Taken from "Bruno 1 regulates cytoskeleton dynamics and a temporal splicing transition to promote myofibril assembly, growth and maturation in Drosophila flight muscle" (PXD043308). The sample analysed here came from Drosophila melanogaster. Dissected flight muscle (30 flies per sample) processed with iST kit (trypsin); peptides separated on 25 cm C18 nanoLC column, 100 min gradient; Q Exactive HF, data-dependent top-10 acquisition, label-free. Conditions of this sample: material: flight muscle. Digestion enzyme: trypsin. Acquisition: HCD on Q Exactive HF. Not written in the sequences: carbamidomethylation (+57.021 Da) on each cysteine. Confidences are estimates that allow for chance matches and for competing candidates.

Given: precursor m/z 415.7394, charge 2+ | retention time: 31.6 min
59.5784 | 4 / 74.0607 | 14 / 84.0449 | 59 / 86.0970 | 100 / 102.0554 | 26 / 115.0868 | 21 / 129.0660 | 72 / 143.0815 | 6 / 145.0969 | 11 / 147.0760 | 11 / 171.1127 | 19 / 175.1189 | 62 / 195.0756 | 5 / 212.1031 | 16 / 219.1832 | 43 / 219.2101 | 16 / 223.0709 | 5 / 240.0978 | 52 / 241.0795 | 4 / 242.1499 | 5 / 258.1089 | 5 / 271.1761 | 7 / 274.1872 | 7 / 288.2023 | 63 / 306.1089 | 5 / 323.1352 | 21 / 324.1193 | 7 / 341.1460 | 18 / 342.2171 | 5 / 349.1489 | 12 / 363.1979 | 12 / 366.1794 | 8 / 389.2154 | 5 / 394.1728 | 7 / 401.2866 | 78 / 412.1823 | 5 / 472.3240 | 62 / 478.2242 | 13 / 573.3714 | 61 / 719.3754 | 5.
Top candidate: EQTALLR
Confidence in the match: 99%
Alternatives: none
Elemental formula: C35H63N11O12; Calculated mass: 829.4658 Da; Mass error: -1.8 ppm; Explained intensity: 65%; Source protein: Troponin C, isoform 1 (TpnC41C, P47947); Residues: 8-14; Neutral mass: 829.464 Da; Residues the ladder does not order: E1-Q2
Matched peaks: {"74.0607": "immonium T", "84.0449": "immonium E-H2O", "86.0970": "immonium L/I", "102.0554": "a1", "175.1189": "y1", "240.0978": "b2-H2O", "241.0795": "b2-NH3", "258.1089": "b2", "271.1761": "y2-NH3", "288.2023": "y2", "341.1460": "b3-H2O", "342.2171": "y6-H2O^2", "401.2866": "y3", "412.1823": "b4-H2O", "472.3240": "y4", "573.3714": "y5"}